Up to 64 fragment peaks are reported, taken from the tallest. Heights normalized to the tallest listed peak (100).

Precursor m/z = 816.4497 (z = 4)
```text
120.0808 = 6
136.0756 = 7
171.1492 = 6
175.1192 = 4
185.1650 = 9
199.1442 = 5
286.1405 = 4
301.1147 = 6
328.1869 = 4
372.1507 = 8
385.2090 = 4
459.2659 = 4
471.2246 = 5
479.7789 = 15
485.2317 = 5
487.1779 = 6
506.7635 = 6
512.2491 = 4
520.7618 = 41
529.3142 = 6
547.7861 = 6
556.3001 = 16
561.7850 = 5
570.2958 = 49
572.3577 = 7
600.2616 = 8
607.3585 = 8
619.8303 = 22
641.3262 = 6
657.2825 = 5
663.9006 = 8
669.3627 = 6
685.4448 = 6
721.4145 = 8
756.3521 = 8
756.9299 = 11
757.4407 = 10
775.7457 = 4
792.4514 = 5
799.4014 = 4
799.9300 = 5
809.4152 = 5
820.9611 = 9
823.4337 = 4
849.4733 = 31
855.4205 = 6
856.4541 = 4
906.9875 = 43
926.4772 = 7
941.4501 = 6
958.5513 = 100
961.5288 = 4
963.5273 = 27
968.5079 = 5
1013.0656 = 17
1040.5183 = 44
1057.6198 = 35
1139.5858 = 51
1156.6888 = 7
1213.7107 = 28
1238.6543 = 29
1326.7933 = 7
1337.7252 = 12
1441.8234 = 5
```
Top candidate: VSQVIHDFNVVVIDGGAADLGVVPGSKLAVMR
Confidence: 0.99
Chemical formula: C145H240N40O43S; Error: +4.7 ppm; Share of listed intensity explained: 80%; Cleavages seen: 17 of 31; Organism: Akkermansia muciniphila; Order taken from the database: V1-F8, P24-M31
Ion assignments: y9+ 958.5513, b10+ 1139.5858, b10++ 570.2958, b9+ 1040.5183, y19++ 906.9875, b9++ 520.7618, y10+ 1057.6198, y18++ 849.4733, b11+ 1238.6543, y12+ 1213.7107, y20++ 963.5273, b11++ 619.8303, y21++ 1013.0656, y9++ 479.7789, b12+ 1337.7252, y15++ 756.9299, y17++ 820.9611, y14++ 721.4145, y13++ 663.9006, y12++ 607.3585, y13+ 1326.7933, y11+ 1156.6888, b8+ 926.4772, imm. F 120.0808, int. DGGA 301.1147, y10++ 529.3142, int. VV-CO 171.1492, b12++ 669.3627, int. VV 199.1442, y16++ 792.4514, b10-NH3++ 561.7850, y14+ 1441.8234, b9-NH3++ 512.2491, int. IDG 286.1405, int. VID 328.1869, int. VIDG 385.2090, y1+ 175.1192

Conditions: The sample material stems from Akkermansia muciniphila ATCC BAA-835. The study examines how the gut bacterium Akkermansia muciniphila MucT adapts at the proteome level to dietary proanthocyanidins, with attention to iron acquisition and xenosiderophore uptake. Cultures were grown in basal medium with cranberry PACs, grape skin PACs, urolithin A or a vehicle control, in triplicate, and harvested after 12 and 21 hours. Experimental condition: strain: MucT (ATCC BAA-835); material: cells; medium: basal medium; treatment: vehicle control; time: 12 h. Enzyme used for proteolysis: trypsin. Fragmentation by HCD; spectra measured on Orbitrap Exploris 480.